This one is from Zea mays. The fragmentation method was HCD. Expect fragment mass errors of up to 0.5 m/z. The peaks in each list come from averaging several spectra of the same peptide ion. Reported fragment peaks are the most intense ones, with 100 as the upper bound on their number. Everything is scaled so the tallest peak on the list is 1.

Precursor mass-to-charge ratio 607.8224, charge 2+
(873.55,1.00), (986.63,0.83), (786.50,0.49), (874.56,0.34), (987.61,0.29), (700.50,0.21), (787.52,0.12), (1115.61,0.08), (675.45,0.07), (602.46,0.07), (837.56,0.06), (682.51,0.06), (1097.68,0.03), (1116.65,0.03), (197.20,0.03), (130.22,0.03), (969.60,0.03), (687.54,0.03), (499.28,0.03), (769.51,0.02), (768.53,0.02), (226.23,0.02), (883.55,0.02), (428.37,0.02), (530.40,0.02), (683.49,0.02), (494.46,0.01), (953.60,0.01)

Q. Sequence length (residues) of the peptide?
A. 11 residues in total.

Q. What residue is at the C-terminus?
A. Arginine, symbol R.

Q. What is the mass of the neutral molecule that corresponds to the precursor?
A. 1213.630 Da. Working: subtract the proton mass 1.00728 from the m/z, then multiply by 2.

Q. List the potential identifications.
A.
- VELSSPNAELR (high)

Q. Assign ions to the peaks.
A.
602.46 y5
786.50 y7
873.55 y8
986.63 y9
1115.61 y10
682.51 y6-17
768.53 y7-18
769.51 y7-17
969.60 y9-17
1097.68 y10-18
499.28 b5-17
683.49 y6-17 iso1
787.52 y7 iso1
874.56 y8 iso1
987.61 y9 iso1
1116.65 y10 iso1

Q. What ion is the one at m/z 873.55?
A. That peak, m/z 873.55, is y8: the last 8 residues (SSPNAELR), charge 1+.

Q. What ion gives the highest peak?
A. m/z 873.55 is due to y8, that is, the last 8 residues (SSPNAELR), charge 1+.

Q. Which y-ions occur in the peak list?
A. y5, y7, y8, y9 and y10.